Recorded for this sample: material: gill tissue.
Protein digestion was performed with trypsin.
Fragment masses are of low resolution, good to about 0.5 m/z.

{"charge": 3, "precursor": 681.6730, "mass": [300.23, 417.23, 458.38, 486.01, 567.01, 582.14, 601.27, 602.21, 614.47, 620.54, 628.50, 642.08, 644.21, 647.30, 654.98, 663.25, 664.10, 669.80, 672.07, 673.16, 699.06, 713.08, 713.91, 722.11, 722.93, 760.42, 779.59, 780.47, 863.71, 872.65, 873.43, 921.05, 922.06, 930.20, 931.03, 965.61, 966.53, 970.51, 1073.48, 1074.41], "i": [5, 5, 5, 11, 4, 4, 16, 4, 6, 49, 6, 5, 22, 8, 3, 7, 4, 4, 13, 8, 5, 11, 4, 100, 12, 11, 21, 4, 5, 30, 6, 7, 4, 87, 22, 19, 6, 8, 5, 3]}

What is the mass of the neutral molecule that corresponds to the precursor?
First m/z − 1.00728, then × 3: 2041.997 Da.

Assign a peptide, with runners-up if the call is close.
IADWDPHTHPIISEQAGR
ID confidence: confident

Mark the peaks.
300.23 b3, 486.01 y9^2+, 601.27 b5, 602.21 b5 13C, 620.54 y16^3+, 644.21 y17^3+, 647.30 y6, 699.06 b12^2+, 713.08 y13-H2O^2+, 722.11 y13^2+, 760.42 y7, 779.59 y14^2+, 872.65 y15^2+, 921.05 y16-H2O^2+, 930.20 y16^2+, 965.61 y17^2+, 970.51 y9, 1073.48 b9, 1074.41 b9 13C

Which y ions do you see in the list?
y6, y7, y9, y13, y14, y15, y16 and y17.

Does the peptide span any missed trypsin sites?
Count: 0.

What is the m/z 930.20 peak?
That peak, m/z 930.20, is y16^2+: the last 16 residues (DWDPHTHPIISEQAGR), charge 2+.